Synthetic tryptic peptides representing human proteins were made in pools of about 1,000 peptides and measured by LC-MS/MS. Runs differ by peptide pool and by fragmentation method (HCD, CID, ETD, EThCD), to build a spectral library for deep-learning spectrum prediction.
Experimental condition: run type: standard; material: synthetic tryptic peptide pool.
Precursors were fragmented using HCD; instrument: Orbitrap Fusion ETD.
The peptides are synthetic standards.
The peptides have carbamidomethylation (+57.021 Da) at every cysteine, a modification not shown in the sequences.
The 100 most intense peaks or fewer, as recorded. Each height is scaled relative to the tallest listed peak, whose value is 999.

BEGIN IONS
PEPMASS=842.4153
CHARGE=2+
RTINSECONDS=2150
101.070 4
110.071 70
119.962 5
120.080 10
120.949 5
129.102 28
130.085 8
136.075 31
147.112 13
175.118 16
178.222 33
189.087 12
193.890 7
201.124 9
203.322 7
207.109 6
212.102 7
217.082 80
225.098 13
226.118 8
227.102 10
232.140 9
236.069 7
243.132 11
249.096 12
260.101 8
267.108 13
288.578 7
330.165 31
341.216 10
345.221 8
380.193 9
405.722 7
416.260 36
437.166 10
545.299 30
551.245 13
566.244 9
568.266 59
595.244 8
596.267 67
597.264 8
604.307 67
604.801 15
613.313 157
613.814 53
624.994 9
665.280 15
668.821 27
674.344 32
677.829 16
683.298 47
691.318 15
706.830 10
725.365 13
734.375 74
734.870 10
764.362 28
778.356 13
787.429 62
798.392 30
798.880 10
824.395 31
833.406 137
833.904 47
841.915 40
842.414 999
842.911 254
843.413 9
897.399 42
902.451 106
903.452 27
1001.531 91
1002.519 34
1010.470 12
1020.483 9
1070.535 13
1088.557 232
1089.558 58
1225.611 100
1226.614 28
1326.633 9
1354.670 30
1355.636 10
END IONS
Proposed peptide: SELEHSVDLEEALGR
How sure: confident
Modifications: none | Calculated monoisotopic mass: 1682.8111 Da | Intensity explained: 88% | Cleavages seen: 13 of 14 | Measured neutral mass: 1682.816 Da | Order not fixed by the main ion series: S1-E2
Peak identities: 110.071: Imm-H, 175.118: y1, 189.087: a2, 217.082: b2, 225.098: int(HS), 232.140: y2, 243.132: int(EL), 249.096: int(EH-H2O), 267.108: int(EH), 330.165: b3, 345.221: y3, 380.193: int(LEH), 416.260: y4, 545.299: y5, 568.266: a5, 596.267: b5, 597.264: b5 13C, 604.307: y11-H2O(2+), 604.801: y11-NH3(2+), 613.313: y11(2+), 613.814: y11(2+) 13C, 665.280: b6-H2O, 668.821: y12-H2O(2+), 674.344: y6, 677.829: y12(2+), 683.298: b6, 725.365: y13-H2O(2+), 734.375: y13(2+), 734.870: y13(2+) 13C, 764.362: b7-H2O, 787.429: y7, 833.406: parent-H2O(2+), 833.904: parent-H2O(2+) 13C, 842.414: parent(2+), 842.911: parent(2+) 13C, 843.413: parent(2+) 13C2, 897.399: b8, 902.451: y8, 903.452: y8 13C, 1001.531: y9, 1002.519: y9 13C, 1010.470: b9, 1070.535: y10-H2O, 1088.557: y10, 1089.558: y10 13C, 1225.611: y11, 1226.614: y11 13C, 1354.670: y12